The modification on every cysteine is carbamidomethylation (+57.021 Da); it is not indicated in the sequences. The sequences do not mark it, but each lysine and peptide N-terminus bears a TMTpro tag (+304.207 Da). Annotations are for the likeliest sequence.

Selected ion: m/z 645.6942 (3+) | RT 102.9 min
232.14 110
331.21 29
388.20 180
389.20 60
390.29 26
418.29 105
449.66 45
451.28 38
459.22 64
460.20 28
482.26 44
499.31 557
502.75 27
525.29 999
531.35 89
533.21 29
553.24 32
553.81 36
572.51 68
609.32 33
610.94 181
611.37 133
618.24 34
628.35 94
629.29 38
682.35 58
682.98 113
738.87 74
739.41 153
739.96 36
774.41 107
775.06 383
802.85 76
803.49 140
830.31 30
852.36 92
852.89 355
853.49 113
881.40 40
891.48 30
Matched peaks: y(2)+ at 232.14, y(3)+ at 331.21, y(4)+ at 388.20, y(4)+ M+1 at 389.20, y(5)+ at 459.22, b(8)++ at 553.24, y(6)+ at 572.51, b(10)++ at 682.35, b(11)++ at 739.41, b(12)++ at 774.41, b(13)++ at 802.85, y(8)+ at 830.31, b(14)++ at 852.89, b(6)+ at 891.48
Interpretation: STLVGEITEELAGVGR - 0.90
Modifications: only the fixed ones | Precursor error: -1.9 ppm | Protein's organism: Streptomyces formicae | Measured neutral mass: 1934.061 Da | Residues the ladder does not order: S1-E6, I7-T8, G15-R16

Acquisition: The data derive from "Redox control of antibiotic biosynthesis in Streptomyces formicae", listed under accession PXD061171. The origin of the sample is Streptomyces formicae. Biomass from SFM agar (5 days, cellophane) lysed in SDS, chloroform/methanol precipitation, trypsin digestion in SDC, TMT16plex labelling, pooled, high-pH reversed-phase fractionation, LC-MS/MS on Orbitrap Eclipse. Sample details: material: whole-cell biomass; medium: SFM agar; time: 5 days growth. Proteolytic enzyme: trypsin. Acquisition: CID on Orbitrap Eclipse. Fragment masses are of low resolution, good to about 0.5 m/z.